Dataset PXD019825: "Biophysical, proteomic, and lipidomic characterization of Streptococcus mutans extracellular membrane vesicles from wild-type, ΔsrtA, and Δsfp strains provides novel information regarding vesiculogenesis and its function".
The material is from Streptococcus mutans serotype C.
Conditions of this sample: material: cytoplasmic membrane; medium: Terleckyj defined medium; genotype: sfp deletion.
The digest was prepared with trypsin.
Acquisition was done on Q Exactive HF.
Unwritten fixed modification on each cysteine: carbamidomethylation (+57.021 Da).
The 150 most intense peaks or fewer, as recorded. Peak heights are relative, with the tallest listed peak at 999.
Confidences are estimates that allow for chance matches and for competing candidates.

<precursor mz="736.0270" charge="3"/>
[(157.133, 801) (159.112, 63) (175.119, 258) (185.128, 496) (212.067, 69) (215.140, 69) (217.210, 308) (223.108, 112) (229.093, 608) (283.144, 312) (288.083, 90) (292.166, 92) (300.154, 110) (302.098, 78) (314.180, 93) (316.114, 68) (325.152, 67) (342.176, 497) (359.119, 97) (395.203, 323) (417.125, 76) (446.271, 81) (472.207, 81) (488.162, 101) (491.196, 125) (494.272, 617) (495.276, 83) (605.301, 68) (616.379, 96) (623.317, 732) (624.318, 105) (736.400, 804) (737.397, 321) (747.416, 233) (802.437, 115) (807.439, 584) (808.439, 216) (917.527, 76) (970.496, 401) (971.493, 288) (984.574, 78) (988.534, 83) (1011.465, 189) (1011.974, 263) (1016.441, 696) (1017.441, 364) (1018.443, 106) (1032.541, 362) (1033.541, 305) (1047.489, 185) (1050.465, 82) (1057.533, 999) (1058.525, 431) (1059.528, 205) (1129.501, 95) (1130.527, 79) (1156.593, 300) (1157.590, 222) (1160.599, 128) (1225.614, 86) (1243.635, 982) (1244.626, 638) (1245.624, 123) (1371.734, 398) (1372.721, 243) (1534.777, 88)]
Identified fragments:
y1+ 175.12
y3+ 395.20
y4+ 494.27
y5+ 623.32
y7+ 807.44
y8+ 970.50
y9+ 1057.53
y10+ 1156.59
y11+ 1243.64
y12+ 1371.73
y13+ 1534.78
y18++ 1011.47
b2+ 185.13
b3+ 300.15
b5+ 472.21
b10+ 1050.47
y5-H2O+ 605.30
y11-H2O+ 1225.61
a2+ 157.13
int DGD 288.08
int YK 292.17
int GDE 302.10
int DEA 316.11
int ADGD 359.12
int DGDE 417.13
y4+ iso1 495.28
y5+ iso1 624.32
y7+ iso1 808.44
y8+ iso1 971.49
y18++ iso1 1011.97
y10+ iso1 1157.59
Top candidate: LADGDEAYKSVSYALEVGYR
Probability correct: 0.99
Mods: none
Calculated mass: 2205.0590 Da
Error: +0.1 ppm
Share of listed intensity explained: 53%
Backbone bonds with an ion: 14 of 19
Organism: Streptococcus mutans
Measured neutral mass: 2205.059 Da
Residues the ladder does not order: L1-A2, G4-D5, E6-A7, A14-L15, G18-Y19